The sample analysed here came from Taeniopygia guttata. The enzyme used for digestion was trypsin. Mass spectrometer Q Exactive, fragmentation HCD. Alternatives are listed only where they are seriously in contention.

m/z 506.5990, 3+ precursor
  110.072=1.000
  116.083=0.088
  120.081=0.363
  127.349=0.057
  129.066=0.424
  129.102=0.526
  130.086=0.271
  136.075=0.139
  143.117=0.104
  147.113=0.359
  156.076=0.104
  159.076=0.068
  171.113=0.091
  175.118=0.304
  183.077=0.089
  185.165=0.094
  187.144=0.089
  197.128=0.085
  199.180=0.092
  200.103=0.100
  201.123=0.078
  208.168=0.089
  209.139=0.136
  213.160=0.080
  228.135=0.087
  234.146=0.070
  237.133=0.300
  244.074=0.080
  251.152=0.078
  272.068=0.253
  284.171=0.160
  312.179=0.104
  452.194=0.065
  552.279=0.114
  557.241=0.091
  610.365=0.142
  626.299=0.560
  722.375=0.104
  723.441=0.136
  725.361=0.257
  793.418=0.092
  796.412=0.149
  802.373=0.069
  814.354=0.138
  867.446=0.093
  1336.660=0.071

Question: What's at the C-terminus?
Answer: Residue: arginine (R).

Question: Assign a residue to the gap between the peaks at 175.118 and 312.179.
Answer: Gap: 137.061 | Match: histidine (H) | Residue mass: 137.059

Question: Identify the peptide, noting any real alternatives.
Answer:
1. HVLN(deam)SVAAVGQEHR (0.95)

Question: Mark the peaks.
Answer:
110.07: immonium H
175.12: y1
209.14: a2
228.14: int AVG
237.13: b2
312.18: y2
552.28: b5
626.30: y5
722.38: b7
725.36: y6
793.42: b8
796.41: y7
867.45: y8

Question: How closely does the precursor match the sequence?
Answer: +0.3 ppm, based on a calculated m/z of 506.5988.